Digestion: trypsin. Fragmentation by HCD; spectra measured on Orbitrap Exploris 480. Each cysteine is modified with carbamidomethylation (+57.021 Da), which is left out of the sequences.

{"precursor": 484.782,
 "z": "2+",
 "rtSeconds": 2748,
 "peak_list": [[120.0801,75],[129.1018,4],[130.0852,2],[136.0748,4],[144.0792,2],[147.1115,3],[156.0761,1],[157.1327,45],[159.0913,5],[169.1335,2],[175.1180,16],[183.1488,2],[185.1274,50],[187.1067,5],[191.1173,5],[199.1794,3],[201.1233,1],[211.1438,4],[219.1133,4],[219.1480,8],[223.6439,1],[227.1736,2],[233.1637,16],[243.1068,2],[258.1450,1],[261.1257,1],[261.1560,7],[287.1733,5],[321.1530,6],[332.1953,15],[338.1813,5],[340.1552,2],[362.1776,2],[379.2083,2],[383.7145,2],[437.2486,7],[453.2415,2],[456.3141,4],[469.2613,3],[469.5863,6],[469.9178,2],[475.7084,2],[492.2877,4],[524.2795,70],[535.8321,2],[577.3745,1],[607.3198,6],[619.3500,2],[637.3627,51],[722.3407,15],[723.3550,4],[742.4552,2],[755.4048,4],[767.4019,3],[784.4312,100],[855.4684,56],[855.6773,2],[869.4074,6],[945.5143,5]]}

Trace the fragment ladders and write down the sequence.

From precursor m/z 484.782 and charge 2+, the neutral mass comes to 967.549 Da.

Here is the y series, read from the C-terminus and starting from water plus a proton (19.018):
y1 175.1180: +156.1002 = R
y2 338.1813: +163.0633 = Y
y3 437.2486: +99.0673 = V
y4 524.2795: +87.0309 = S
y5 637.3627: +113.0832 = L/I
y6 784.4312: +147.0685 = F
y7 855.4684: +71.0372 = A
How far from the last y ion to MH+? 113.09 = L/I

For the b series, read from the N-terminus and start from a proton (1.007):
b2 185.1274: +184.1201 = tentatively A + L/I, order unknown
b3 332.1953: +147.0679 = F

Matched to IAFLSVYR, 967.549 Da calc. The steps do not tell L from I, so the letters chosen there are not shown by the ladders.

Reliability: confident
Identified fragments:
* 784.4312 = y6
* 120.0801 = imm F
* 524.2795 = y4
* 855.4684 = y7
* 637.3627 = y5
* 185.1274 = b2
* 157.1327 = a2
* 233.1637 = FL-CO internal
* 175.1180 = y1
* 332.1953 = b3
* 261.1560 = FL internal
* 437.2486 = y3
* 321.1530 = y2-NH3
* 191.1173 = AF-CO internal
* 187.1067 = SV internal
* 338.1813 = y2
* 219.1133 = AF internal
* 136.0748 = imm Y
* 767.4019 = y6-NH3
* 383.7145 = y6-H2O^2+
* 619.3500 = y5-H2O
* 201.1233 = LS internal